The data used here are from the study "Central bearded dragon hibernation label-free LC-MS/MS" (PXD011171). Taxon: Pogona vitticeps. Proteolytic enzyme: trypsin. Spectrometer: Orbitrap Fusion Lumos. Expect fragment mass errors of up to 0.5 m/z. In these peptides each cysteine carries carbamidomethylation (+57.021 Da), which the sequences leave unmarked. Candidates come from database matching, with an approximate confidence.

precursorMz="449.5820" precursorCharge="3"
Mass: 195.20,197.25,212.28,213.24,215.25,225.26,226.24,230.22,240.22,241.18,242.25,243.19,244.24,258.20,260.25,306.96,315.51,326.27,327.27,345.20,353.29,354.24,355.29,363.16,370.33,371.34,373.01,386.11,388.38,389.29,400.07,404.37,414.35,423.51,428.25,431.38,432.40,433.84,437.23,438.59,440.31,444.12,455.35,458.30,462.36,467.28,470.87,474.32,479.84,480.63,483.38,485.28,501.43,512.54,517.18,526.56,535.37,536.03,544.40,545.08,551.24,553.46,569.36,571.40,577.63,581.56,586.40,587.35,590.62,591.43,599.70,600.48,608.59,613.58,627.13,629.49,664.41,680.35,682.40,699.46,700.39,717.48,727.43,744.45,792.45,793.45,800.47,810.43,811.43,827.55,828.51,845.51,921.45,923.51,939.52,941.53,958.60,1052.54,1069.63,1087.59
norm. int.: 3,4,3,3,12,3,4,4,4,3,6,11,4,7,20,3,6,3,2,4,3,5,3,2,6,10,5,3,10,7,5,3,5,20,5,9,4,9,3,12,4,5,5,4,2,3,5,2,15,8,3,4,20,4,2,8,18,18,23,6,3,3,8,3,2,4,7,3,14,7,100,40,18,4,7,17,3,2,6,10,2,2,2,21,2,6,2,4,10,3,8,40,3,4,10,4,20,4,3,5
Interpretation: MQELTDKLQLK [0.99]
Modified residues: none
Elemental formula: C58H103N15O19S
Monoisotopic mass: 1345.7275 Da
Explained intensity: 31%
From protein: Myosin-15 isoform X1 (MYH15, A0ABM5FX89)
Observed mass: 1345.724 Da
Order not shown by the fragments: Q2-E3, L10-K11
Ion assignments: 260.25 -> y2; 370.33 -> y3-H2O; 388.38 -> y3; 423.51 -> y7++; 479.84 -> y8++; 483.38 -> y4-H2O; 485.28 -> b4-NH3; 501.43 -> y4; 535.37 -> b9-H2O++ or y9-H2O++; 544.40 -> y9++ or b9++; 608.59 -> y10++; 629.49 -> y5; 744.45 -> y6; 845.51 -> y7; 958.60 -> y8